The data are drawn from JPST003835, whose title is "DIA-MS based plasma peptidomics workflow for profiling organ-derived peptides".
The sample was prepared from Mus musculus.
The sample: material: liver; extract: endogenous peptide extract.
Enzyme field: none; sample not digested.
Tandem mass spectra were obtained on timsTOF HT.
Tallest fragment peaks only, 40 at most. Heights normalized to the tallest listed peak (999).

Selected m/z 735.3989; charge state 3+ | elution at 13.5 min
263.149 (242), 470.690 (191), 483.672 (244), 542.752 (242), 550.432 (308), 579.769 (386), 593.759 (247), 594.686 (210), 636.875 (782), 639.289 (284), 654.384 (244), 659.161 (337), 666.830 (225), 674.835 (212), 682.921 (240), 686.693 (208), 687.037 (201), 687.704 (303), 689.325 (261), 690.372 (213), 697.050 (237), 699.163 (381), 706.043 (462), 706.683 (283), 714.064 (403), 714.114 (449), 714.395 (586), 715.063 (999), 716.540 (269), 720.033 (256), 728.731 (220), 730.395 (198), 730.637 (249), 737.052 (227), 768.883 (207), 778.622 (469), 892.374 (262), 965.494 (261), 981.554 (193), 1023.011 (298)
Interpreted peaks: 714.40 -> precursor-CH4SO^3+ M+1, 714.06 -> precursor-CH4SO^3+, 965.49 -> b18^2+, 697.05 -> y19^3+
Putative IDs:
1. DEETVRKAM(ox)EAVAAQGKVKK (confidence 0.45)
Observed mass: 2203.175 Da